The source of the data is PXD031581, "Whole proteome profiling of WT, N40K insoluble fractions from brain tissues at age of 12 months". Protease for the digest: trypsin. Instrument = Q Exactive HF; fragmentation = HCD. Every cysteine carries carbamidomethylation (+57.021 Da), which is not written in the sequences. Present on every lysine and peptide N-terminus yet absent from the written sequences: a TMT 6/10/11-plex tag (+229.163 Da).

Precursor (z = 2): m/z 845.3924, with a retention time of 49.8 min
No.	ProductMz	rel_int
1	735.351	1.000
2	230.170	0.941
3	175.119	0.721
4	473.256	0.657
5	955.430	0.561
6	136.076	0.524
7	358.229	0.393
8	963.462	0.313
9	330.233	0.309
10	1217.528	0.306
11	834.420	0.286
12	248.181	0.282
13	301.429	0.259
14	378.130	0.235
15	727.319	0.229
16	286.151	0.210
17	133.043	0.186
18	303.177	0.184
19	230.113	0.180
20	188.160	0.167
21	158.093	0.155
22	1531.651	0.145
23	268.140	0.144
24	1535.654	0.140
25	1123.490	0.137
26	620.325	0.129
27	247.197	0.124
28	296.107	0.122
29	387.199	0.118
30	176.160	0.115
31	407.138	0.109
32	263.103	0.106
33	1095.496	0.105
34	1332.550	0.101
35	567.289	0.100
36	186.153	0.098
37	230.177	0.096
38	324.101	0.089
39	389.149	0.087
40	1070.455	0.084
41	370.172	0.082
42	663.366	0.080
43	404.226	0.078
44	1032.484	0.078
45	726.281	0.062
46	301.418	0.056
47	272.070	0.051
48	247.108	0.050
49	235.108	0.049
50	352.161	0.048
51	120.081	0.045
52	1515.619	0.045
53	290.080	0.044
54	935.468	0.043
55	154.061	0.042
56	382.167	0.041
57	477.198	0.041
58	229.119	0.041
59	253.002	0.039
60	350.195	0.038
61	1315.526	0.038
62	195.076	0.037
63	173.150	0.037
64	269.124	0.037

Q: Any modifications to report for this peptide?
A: No reportable modification.

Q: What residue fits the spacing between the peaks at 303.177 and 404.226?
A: That is a gap of 101.049, so it matches threonine (T) (residue mass 101.048).

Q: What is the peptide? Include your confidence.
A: QDFDVECYTQR (99%)

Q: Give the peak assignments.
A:
* 175.12 = y1+
* 303.18 = y2+
* 404.23 = y3+
* 567.29 = y4+
* 727.32 = y5+
* 955.43 = y7+
* 1070.46 = y8+
* 1217.53 = y9+
* 1332.55 = y10+
* 358.23 = b1+
* 473.26 = b2+
* 620.33 = b3+
* 735.35 = b4+
* 834.42 = b5+
* 963.46 = b6+
* 1123.49 = b7+
* 158.09 = y1-NH3+
* 286.15 = y2-NH3+
* 387.20 = y3-NH3+
* 1315.53 = y10-NH3+
* 330.23 = a1+
* 935.47 = a6+
* 1095.50 = a7+
* 229.12 = internal-VE
* 230.11 = internal-TQ
* 235.11 = internal-DF-CO
* 263.10 = internal-DF
* 272.07 = internal-EC-H2O
* 290.08 = internal-EC
* 296.11 = internal-CY-CO
* 324.10 = internal-CY
* 378.13 = internal-DFD
* 389.15 = internal-VEC
* 477.20 = internal-DFDV
* 120.08 = immonium F
* 133.04 = immonium C(cam)
* 136.08 = immonium Y
* 230.17 = tag ion

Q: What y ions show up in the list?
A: y1, y2, y3, y4, y5, y7, y8, y9 and y10.

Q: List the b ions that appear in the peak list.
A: b1, b2, b3, b4, b5, b6 and b7.

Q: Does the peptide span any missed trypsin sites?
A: The peptide contains none.